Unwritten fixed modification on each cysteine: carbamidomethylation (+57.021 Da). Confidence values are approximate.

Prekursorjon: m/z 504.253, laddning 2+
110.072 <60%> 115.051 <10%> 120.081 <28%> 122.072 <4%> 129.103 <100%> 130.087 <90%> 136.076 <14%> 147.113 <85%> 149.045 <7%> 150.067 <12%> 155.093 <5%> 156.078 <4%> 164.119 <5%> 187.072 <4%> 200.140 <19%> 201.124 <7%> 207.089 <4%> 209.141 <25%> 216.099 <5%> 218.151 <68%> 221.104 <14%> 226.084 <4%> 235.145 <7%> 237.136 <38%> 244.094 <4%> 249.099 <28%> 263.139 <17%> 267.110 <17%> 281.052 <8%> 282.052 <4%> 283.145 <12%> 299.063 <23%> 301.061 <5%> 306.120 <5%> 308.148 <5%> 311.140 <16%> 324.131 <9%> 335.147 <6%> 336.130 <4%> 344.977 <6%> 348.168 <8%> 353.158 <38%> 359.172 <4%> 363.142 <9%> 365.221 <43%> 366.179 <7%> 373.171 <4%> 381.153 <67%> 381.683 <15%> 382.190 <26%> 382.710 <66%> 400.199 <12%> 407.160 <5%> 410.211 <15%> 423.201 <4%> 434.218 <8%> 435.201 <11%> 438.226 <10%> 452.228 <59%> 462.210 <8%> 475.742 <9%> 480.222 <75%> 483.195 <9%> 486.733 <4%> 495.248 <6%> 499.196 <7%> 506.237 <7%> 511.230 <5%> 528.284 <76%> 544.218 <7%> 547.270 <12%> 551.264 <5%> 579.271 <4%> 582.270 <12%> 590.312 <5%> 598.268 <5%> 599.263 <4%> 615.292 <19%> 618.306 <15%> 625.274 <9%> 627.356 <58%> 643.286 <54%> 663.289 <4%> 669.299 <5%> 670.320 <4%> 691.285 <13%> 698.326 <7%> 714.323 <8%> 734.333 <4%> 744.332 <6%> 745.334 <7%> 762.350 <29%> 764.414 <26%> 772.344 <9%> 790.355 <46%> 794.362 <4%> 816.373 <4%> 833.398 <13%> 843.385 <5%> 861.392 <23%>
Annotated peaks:
- 147.113: y1 +K
- 218.151: y2 +A
- 365.221: y3 +F
- 528.284: y4 +Y
- 627.356: y5 +V
- 764.414: y6 +H
- 382.710: y6^2
- 475.742: y8^2 +GE
- 115.051: b2 +GG
- 244.094: b3 +E
- 381.153: b4 +H
- 480.222: b5 +V
- 643.286: b6 +Y
- 790.355: b7 +F
- 861.392: b8 +A
- 129.103: y1-H2O
- 130.087: y1-NH3
- 200.140: y2-H2O
- 201.124: y2-NH3
- 438.226: y7-H2O^2
- 226.084: b3-H2O
- 363.142: b4-H2O
- 462.210: b5-H2O
- 625.274: b6-H2O
- 772.344: b7-H2O
- 843.385: b8-H2O
- 216.099: a3
- 353.158: a4
- 452.228: a5
- 615.292: a6
- 833.398: a8
- 495.248: precursor-H2O^2
- 187.072: internal GE
- 209.141: internal HV-CO
- 235.145: internal VY-CO
- 237.136: internal HV
- 249.099: internal EH-H2O
- 263.139: internal VY
- 267.110: internal EH
- 283.145: internal YF-CO
- 306.120: internal GEH-H2O
- 311.140: internal YF
- 324.131: internal GEH
- 348.168: internal EHV-H2O
- 366.179: internal EHV
- 400.199: internal HVY
- 410.211: internal VYF
- 423.201: internal GEHV
- 547.270: internal HVYF
- 110.072: Imm-H
- 120.081: Imm-F
- 136.076: Imm-Y
Sequence: GGEHVYFAK
Confidence: 0.99
Next best: none
Theoretical neutral mass: 1006.4872 Da | Explained intensity: 80% | Backbone bonds with an ion: 8 of 8 | Species: Homo sapiens | Measured neutral mass: 1006.491 Da

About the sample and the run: Species: Homo sapiens. Frag. method: HCD.